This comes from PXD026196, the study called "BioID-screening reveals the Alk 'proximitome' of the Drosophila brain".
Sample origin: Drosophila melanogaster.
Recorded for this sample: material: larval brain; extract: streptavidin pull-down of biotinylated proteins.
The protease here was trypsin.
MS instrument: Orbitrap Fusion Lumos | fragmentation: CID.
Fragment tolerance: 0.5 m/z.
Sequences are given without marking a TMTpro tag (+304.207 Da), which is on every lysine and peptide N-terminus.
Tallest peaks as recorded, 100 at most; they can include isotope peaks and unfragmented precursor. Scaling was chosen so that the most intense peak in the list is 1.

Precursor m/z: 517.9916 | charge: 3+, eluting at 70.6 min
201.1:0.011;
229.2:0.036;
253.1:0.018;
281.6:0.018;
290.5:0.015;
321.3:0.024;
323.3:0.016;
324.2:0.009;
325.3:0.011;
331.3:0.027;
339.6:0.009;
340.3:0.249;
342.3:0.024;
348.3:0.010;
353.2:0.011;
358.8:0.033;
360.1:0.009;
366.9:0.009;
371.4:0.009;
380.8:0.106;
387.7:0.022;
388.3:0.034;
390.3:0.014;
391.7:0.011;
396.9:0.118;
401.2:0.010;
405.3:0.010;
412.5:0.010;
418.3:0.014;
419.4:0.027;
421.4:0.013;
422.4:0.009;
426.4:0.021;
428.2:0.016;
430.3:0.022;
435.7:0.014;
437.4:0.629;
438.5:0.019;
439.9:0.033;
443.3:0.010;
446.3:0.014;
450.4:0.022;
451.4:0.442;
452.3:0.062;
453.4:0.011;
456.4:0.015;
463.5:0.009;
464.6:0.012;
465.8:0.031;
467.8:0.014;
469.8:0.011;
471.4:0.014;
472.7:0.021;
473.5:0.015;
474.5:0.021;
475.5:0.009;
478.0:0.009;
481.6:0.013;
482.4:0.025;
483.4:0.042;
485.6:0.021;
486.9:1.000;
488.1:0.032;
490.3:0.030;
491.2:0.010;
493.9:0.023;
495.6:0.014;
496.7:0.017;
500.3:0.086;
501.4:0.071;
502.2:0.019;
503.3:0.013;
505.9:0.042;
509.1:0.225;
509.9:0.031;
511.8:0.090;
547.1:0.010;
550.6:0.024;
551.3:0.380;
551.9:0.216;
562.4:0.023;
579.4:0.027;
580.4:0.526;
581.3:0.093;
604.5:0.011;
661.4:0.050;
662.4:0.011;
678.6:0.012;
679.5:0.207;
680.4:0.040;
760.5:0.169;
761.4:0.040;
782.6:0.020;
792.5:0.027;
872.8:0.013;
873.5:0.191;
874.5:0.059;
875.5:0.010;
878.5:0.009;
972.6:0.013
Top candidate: LNEVIVEK
ID confidence: very strong
Chemical formula: C58[13C]14H124N12[15N]4O20 | Mass error: +0.1 ppm | Bonds covered: 4 of 7 | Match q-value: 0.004 | Protein match: Kazachoc, isoform G (kcc, A0A0B4LGD3) | Taxon: Drosophila melanogaster | Residues whose order the peaks leave open: L1-V4
Annotation: y1+ = 451.4; y2+ = 580.4; y3+ = 679.5; y3++ = 340.3; y4+ = 792.5; y4++ = 396.9; b4+ = 760.5; b4++ = 380.8; b5+ = 873.5; b5++ = 437.4; b6++ = 486.9; b7++ = 551.3; y2-H2O+ = 562.4; y1+ isotope = 452.3; y2+ isotope = 581.3; y3+ isotope = 680.4; b4+ isotope = 761.4